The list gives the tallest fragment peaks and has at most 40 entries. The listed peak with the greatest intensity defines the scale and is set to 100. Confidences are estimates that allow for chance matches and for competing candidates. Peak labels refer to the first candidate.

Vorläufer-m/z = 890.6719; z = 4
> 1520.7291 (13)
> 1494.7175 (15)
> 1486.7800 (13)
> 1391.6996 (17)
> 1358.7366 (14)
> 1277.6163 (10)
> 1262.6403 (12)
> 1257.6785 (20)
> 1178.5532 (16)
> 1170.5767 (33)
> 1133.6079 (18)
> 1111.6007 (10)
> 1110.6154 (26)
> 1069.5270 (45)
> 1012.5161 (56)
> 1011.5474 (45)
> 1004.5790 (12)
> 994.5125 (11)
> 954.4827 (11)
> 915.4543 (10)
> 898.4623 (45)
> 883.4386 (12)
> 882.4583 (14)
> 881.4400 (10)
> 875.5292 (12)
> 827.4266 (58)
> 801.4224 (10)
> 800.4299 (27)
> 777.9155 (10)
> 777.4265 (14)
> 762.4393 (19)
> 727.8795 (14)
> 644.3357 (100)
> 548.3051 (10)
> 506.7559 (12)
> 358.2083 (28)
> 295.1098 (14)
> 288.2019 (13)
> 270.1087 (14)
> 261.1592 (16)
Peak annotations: y6 644.3357 | y8 +GV 800.4299 | y9 +D 915.4543 | y10 +P 1012.5161 | y10++ 506.7559 | y11 +G 1069.5270 | y12 +T 1170.5767 | y10-H2O 994.5125 | internal GPD 270.1087
Call: SVGDGETVEFDVVEGEKGAEAANVTGPDGVPVEGSR (confidence 60%)
Likely interfering peptide: FM(+15.99)QTFVLAPEGSVPNK [z=2] - b2 295.1098 | y3 358.2083 | y8 827.4266 | b7 883.4386 | y9 898.4623 | b8 954.4827 | y10 1011.5474 | y11 1110.6154 | y12 1257.6785 | y13 1358.7366

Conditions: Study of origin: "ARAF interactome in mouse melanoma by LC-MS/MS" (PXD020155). Taxon: Mus musculus. Recorded for this sample: strain: NRAS-mutated mouse melanoma cells; material: cultured melanoma cells; medium: HAM F-12 with 10% fetal bovine serum; extract: anti-ARAF immunoprecipitation, on-bead tryptic digest. Proteins were cut into peptides with trypsin. The mass spectrometer used was Q Exactive HF-X, with HCD as the fragmentation method.